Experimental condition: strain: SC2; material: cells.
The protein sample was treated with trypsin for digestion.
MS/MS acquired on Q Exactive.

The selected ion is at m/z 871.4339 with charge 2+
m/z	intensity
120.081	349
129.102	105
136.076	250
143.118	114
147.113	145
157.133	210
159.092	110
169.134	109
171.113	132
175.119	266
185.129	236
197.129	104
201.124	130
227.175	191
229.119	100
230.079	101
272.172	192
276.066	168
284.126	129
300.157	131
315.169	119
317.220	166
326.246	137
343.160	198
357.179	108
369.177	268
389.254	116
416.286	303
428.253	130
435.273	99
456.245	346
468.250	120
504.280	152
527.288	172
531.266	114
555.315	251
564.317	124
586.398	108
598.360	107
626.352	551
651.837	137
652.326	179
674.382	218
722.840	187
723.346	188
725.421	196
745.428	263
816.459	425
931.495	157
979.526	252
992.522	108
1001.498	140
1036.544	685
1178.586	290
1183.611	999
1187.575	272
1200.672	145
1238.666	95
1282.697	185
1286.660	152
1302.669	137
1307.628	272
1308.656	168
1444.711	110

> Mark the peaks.
175.119 → y1
389.254 → y3
504.280 → y4
674.382 → y6
745.428 → y7
816.459 → y8
979.526 → y9
1036.544 → y10
1183.611 → y11
1282.697 → y12
185.129 → b2
300.157 → b3
157.133 → a2
357.179 → int AGID
120.081 → imm(F)
136.076 → imm(Y)

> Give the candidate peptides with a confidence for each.
ALDC[Carbamidomethyl]VFGYAAGIDLTR (confidence 99%)

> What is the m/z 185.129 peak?
m/z 185.129 corresponds to b2, i.e. the first 2 residues (AL), charge 1+.

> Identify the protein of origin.
Fumarylacetoacetate hydrolase family protein (F7D13_10195, A0ABX6EII2, Methylocystis rosea), residues 104 to 119; number of other genes with the same peptide: 1.

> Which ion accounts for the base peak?
mz=1183.611; ion=y11; description=the last 11 residues (FGYAAGIDLTR), charge 1+

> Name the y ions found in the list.
y1, y3, y4, y6, y7, y8, y9, y10, y11 and y12.